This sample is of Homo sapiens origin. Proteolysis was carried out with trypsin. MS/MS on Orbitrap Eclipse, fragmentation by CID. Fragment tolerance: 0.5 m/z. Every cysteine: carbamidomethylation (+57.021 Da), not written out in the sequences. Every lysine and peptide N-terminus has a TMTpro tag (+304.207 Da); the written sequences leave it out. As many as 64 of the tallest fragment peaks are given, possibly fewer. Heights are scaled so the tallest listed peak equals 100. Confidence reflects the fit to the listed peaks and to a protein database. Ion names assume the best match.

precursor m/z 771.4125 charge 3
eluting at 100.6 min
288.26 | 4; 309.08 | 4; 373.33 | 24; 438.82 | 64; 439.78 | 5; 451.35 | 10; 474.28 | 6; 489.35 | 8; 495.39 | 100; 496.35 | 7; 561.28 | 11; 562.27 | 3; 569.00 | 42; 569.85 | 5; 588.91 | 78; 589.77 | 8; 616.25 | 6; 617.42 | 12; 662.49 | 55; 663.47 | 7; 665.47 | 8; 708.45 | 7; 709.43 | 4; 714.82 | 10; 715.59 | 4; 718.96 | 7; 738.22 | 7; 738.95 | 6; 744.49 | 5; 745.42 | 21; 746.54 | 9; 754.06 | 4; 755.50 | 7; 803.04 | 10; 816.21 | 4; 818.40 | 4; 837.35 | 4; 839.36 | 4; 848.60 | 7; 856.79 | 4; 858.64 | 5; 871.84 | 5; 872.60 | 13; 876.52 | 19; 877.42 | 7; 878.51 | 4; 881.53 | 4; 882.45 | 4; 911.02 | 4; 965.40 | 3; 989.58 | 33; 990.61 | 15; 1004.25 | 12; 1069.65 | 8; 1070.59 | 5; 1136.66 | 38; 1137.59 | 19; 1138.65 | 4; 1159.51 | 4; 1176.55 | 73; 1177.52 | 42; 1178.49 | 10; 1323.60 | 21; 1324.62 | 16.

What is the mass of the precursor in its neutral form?
2311.216 Da [(m/z − 1.00728) × 3].

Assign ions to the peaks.
288.26  y2 +LR
474.28  y3 +W
561.28  y4 +S
708.45  y5 +F
837.35  y6 +E
965.40  y7 +Q
1176.55  y9 +PN
588.91  y9 2+
1323.60  y10 +F
662.49  y10 2+
718.96  y11 2+ +L
489.35  b2 +AI
617.42  b3 +Q
745.42  b4 +Q
373.33  b4 2+
876.52  b5 +M
438.82  b5 2+
989.58  b6 +L
495.39  b6 2+
1136.66  b7 +F
569.00  b7 2+
803.04  b11 2+
1069.65  b15 2+
1159.51  y9-NH3
839.36  y13-H2O 2+
665.47  b9-H2O 2+
911.02  b13-H2O 2+
1004.25  b14-H2O 2+
562.27  y4 M+1
709.43  y5 M+1
746.54  b4 M+1
877.42  b5 M+1
990.61  b6 M+1
1137.59  b7 M+1
1177.52  y9 M+1
1324.62  y10 M+1

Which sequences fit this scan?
{"AIQQMLFPNQEFSWLR": 0.99}

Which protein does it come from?
Sodium-coupled neutral amino acid transporter 3 (SLC38A3, Q99624), residues 391 to 406.

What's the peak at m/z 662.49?
The signal at m/z 662.49 corresponds to y10 2+, namely the last 10 residues (FPNQEFSWLR), charge 2+.

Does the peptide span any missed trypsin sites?
There are none.